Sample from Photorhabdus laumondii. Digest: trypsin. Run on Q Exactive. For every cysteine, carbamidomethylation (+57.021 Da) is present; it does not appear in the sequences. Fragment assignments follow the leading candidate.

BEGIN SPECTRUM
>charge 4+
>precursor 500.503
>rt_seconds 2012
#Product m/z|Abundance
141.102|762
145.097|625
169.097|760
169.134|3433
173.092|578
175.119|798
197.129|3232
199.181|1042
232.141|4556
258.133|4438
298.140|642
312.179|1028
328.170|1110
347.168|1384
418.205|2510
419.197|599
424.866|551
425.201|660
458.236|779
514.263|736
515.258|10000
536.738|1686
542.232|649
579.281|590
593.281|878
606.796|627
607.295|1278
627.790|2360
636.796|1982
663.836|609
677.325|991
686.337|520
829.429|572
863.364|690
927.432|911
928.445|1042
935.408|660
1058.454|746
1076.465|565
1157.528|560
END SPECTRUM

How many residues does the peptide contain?
18 residues long.

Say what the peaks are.
y1	175.119
y2	232.141
y3	347.168
y4	418.205
y5	515.258
y5²⁺	258.133
b2	197.129
b3	328.170
b8	935.408
b9²⁺	536.738
b10²⁺	593.281
b11²⁺	636.796
b11³⁺	424.866
b12²⁺	686.337
b11-H2O²⁺	627.790
b12-H2O²⁺	677.325
a2	169.134
int PA-CO	141.102
int PA	169.097
b11³⁺ isotope	425.201

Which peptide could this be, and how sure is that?
PVMYGSYHHISVLPADGR (0.99)

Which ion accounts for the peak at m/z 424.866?
m/z 424.866 corresponds to b11³⁺, i.e. the first 11 residues (PVMYGSYHHIS), charge 3+.

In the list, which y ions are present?
y1, y2, y3, y4 and y5.